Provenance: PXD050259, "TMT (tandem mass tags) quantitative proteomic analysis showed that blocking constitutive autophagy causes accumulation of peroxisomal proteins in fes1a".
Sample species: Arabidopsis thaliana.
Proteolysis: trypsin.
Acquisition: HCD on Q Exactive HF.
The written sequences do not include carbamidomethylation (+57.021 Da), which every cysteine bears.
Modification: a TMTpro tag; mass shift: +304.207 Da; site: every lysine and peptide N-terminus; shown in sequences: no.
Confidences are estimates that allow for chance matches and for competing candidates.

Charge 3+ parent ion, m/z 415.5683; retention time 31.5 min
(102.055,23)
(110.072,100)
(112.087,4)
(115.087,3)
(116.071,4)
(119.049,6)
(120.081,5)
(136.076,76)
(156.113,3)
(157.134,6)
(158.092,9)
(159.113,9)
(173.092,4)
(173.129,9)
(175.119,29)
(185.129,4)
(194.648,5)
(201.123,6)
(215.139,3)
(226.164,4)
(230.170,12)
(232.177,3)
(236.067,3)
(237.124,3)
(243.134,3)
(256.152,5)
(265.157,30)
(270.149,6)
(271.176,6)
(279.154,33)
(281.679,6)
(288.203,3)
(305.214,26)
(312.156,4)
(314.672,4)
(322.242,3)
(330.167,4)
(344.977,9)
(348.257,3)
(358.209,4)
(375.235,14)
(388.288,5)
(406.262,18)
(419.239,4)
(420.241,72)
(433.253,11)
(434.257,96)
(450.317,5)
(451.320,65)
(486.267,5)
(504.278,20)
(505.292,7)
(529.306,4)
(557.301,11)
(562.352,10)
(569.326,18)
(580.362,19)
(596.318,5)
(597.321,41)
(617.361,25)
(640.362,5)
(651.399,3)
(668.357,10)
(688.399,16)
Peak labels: imm H = 110.072 | b1 = 420.241 | b2++ = 279.154 | y1 = 175.119 | intact tag = 305.214 | y5 = 617.361 | imm E = 102.055 | y4 = 504.278 | y6 = 688.399 | y3 = 375.235 | b2 = 557.301 | y1-NH3 = 158.092 | y2-NH3 = 271.176 | b2-H2O++ = 270.149 | y4-H2O = 486.267 | a2 = 529.306 | b3++ = 314.672 | internal-LES-H2O = 312.156 | internal-LES = 330.167 | y3-NH3 = 358.209 | imm R-NH3 = 112.087 | y2 = 288.203
Likeliest peptide: DHALESIR, probability 99%
PTMs: only the fixed ones; Molecular formula: C47[13C]7H90N14[15N]2O17; Precursor mass error: -1.2 ppm; Bond coverage: 7 of 7; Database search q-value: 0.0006; Observed mass: 1243.683 Da; Order not fixed by the main ion series: none